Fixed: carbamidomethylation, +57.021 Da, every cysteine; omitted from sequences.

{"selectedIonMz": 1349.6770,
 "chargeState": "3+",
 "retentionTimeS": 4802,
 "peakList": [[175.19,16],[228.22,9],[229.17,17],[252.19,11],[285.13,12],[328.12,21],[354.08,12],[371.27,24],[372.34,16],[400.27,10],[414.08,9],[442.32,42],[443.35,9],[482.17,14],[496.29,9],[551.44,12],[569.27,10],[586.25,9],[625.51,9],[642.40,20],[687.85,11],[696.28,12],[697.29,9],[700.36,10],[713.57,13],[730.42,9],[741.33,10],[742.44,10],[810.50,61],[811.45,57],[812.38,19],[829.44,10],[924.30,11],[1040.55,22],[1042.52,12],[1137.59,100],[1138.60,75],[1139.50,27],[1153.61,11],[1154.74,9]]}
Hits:
1) VEVQGDLNNALTQNPEQM(ox)NNVAVNSTLPTEPATVAPVR (90%)
PTMs: oxidation on M18
Formula: C170H280N50O62S
Theoretical neutral mass: 4046.0015 Da
Precursor error: +1.9 ppm
Explained intensity: 58%
Cleavages seen: 11 of 37
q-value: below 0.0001
Observed mass: 4046.009 Da
Residues whose order the peaks leave open: V1-E2, Q4-L7, N8-L11, T12-L27, P28-E30, T33-V34, P36-V37
Ions assigned:
y1 175.19
b2 229.17
b3 328.12
y3 371.27
y4 442.32
y4 M+1 443.35
b5-NH3 496.29
y6 642.40
y7 713.57
b7 741.33
y8 810.50
b10 or y10 1040.55
y11 1137.59
y11 M+1 1138.60
b11 1153.61
b11 M+1 1154.74

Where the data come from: Species sampled: Salmonella phage SPN3US. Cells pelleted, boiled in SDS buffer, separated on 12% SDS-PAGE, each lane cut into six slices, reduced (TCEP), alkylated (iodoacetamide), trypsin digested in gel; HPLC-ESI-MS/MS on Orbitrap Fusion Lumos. The sample: material: cells; medium: M9CA medium with glucose. Protein digestion was performed with trypsin. Acquired on Orbitrap Fusion Lumos. Fragment masses are of low resolution, good to about 0.5 m/z.